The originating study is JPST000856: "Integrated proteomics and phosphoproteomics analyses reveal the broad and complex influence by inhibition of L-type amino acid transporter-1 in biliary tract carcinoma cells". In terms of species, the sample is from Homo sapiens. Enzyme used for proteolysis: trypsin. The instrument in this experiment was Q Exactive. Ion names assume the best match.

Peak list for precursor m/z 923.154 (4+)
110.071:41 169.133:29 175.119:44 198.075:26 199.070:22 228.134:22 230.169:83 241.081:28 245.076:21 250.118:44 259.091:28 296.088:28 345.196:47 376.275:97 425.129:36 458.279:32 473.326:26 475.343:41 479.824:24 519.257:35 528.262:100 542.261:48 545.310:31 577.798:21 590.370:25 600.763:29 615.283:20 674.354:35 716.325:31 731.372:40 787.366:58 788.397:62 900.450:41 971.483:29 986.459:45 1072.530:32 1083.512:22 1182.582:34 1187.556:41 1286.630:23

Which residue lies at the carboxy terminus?
Arginine (R).

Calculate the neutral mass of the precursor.
3688.587 Da, found by subtracting 1.00728 from the m/z and multiplying the difference by 4.

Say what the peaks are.
175.119 → y1
615.283 → y5
716.325 → y6
787.366 → y7
900.450 → y8
971.483 → y9
1072.530 → y10
1187.556 → y11
1286.630 → y12
345.196 → b1
458.279 → b2
545.310 → b3
674.354 → b4
731.372 → b5
788.397 → b6
986.459 → b8-H3PO4
1083.512 → b9-H3PO4
1182.582 → b10-H3PO4
228.134 → int VQ
241.081 → int EE-H2O
245.076 → int DE
259.091 → int EE
110.071 → imm(H)
230.169 → whole tag

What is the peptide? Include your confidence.
[TMT6plex]-DISEGGES[Phospho]PVVQS[Phospho]DEEEVQVDTALATSHTDR
ID confidence: almost certain, 99%

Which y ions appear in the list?
y1, y5, y6, y7, y8, y9, y10, y11 and y12.